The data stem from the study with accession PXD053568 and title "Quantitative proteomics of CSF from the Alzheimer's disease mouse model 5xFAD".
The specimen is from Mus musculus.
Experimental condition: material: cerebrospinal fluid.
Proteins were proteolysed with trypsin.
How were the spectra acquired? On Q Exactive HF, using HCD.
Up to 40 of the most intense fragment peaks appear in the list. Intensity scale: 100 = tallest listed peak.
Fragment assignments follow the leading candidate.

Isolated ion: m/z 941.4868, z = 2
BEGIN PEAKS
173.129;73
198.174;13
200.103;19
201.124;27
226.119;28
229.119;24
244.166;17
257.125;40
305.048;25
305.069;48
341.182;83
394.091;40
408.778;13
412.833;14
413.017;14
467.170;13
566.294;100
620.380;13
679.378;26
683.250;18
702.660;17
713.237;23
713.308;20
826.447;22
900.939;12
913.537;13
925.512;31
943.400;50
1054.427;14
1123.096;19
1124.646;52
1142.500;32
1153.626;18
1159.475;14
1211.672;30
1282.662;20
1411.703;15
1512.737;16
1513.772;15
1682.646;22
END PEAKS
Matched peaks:
341.182 → y3 +PD[-18.0106]K
566.294 → y5 +PQ
679.378 → y6 +L
826.447 → y7 +F
925.512 → y8 +V
1153.626 → y10 +DI
1282.662 → y11 +E
1411.703 → y12 +E
200.103 → b2 +AQ
257.125 → b3 +G
226.119 → y2-H2O
Potential peptides:
- AQGLTEEDIVFLPQPD[-18.0106]K [90%]
Formula: C85H132N20O28
Theoretical neutral mass: 1880.9520 Da
Precursor mass error: +3.7 ppm
Backbone bonds with an ion: 10 of 16
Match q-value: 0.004
Measured neutral mass: 1880.959 Da